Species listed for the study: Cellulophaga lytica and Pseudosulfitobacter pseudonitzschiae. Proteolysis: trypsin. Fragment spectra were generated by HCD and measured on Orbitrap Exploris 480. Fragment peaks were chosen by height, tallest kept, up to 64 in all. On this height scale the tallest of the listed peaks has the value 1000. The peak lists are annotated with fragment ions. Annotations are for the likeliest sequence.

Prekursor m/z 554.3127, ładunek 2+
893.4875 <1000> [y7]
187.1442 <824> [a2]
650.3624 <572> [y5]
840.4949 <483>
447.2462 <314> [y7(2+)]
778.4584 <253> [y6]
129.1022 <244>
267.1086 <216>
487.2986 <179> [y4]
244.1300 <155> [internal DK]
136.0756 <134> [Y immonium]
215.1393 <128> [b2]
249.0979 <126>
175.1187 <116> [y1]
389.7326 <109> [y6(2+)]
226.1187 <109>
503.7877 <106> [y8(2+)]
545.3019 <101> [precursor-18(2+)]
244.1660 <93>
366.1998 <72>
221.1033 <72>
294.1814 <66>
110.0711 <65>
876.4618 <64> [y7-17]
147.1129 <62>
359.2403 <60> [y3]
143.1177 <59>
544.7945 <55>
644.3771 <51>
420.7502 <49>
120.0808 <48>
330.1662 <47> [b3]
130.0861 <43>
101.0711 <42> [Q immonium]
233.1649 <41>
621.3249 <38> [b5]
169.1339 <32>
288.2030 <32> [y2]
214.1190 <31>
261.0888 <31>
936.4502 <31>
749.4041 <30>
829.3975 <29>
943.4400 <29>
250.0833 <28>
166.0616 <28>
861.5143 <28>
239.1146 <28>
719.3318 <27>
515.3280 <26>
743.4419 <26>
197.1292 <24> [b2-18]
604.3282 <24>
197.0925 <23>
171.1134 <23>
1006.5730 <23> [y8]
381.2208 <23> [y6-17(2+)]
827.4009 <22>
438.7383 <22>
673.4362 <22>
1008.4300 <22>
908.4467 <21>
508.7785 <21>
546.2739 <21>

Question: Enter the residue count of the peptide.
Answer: Length: 9 residues.

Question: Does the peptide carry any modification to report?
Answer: No modifications to list.

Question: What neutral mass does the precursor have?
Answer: It comes to 1106.611 Da, via (m/z − 1.00728) × 2.

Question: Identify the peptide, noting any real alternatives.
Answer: TIDKYQALR
Estimated confidence: 99%
Likely co-fragmented peptide: EHPVEIVGAR [z=2] - b2 (267.1086), y5 (515.3280), y6 (644.3771), y7 (743.4419), y8 (840.4949)